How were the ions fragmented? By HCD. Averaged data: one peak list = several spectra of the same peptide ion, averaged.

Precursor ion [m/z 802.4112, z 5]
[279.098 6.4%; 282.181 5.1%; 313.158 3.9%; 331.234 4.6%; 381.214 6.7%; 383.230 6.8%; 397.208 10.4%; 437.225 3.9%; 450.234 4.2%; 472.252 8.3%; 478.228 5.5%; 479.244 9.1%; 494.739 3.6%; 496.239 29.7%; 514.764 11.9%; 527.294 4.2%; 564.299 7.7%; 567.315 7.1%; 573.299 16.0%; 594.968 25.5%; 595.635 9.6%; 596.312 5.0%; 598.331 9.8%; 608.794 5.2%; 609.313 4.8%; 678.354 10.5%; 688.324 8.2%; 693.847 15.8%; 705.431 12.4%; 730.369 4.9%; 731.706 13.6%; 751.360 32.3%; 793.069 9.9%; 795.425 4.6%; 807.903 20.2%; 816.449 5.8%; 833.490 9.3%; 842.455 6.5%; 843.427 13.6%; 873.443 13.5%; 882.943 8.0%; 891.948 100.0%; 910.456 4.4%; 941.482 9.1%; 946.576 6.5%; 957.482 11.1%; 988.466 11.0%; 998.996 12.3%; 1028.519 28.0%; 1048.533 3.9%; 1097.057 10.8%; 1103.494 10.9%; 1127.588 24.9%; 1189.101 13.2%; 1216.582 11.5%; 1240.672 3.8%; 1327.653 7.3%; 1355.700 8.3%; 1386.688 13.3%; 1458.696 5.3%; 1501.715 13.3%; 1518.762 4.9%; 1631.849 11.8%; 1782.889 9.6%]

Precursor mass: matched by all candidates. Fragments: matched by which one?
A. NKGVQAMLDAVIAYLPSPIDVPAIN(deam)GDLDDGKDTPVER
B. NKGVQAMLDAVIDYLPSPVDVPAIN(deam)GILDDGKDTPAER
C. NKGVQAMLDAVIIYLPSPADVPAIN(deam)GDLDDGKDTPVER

Answer: B
Matched b and y ions stand at 10 for A, 40 for B and 10 for C.

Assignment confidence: firm
What each peak is:
mz,ion
891.95,y17++
751.36,y14++
496.24,internal PSPVD
1028.52,b10+
594.97,y17+++
1127.59,b11+
807.90,y15++
573.30,y5+
693.85,y13++
731.71,y21+++
843.43,y16++
873.44,y8+
1501.72,y14+
1386.69,y13+
1189.10,y23++
999.00,y19++
514.76,b10++
1631.85,b15+
1216.58,y11+
957.48,b9+
988.47,y9+
1103.49,y10+
1097.06,y21++
678.35,b13++
397.21,internal PAIN(deam)
793.07,y23+++
598.33,b6+
1782.89,y17+
941.48,y18++
479.24,b9++
472.25,y4+
1355.70,b13+
688.32,y6+
882.94,y17-H2O++
564.30,b11++
567.32,internal PAIN(deam)GI
381.21,internal PSPV
842.46,b8+
279.10,internal DY
608.79,y11++
282.18,internal PAI
1518.76,b14+
527.29,b5+
1048.53,y20++
437.23,y8++
1240.67,b12+
494.74,y9++